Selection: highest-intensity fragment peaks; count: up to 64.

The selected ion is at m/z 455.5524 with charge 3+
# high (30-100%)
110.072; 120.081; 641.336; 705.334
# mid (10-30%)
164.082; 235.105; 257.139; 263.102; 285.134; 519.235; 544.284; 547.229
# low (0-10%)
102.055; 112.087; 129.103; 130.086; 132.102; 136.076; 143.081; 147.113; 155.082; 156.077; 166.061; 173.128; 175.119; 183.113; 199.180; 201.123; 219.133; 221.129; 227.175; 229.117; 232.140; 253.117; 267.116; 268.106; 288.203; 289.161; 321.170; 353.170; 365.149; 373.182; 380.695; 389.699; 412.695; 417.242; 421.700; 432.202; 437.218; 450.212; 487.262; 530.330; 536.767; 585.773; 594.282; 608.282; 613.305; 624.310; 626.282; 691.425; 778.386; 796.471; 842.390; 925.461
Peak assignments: 175.119 [y(1)], 232.140 [y(2)], 608.282 [y(6)], 705.334 [y(7)], 353.170 [y(7)++], 842.390 [y(8)], 421.700 [y(8)++], 626.282 [y(11)++], 229.117 [b(2)], 487.262 [y(5)-CH4SO], 544.284 [y(6)-CH4SO], 641.336 [y(7)-CH4SO], 321.170 [y(7)-CH4SO++], 389.699 [y(8)-CH4SO++], 412.695 [y(8)-H2O++], 925.461 [y(9)-CH4SO], 594.282 [y(11)-CH4SO++], 201.123 [a(2)], 432.202 [FFH internal], 547.229 [N[Deamidated]FFH internal], 110.072 [imm H], 112.087 [imm R-NH3], 120.081 [imm F]
Likeliest peptide: IN[Deamidated]FFHPGATM[Oxidation]GR - 0.98
Modifications: deamidation on N2 and oxidation on M10 | Formula: C61H89N17O17S | Calculated monoisotopic mass: 1363.6343 Da | Share of listed intensity explained: 62% | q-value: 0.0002 | Protein: FACT complex subunit spt16 (dre4, Q8IRG6) | Residues the ladder does not order: G7-M10

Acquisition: The sample comes from Drosophila melanogaster. Cleavage enzyme: trypsin. MS instrument: Q Exactive | fragmentation: HCD.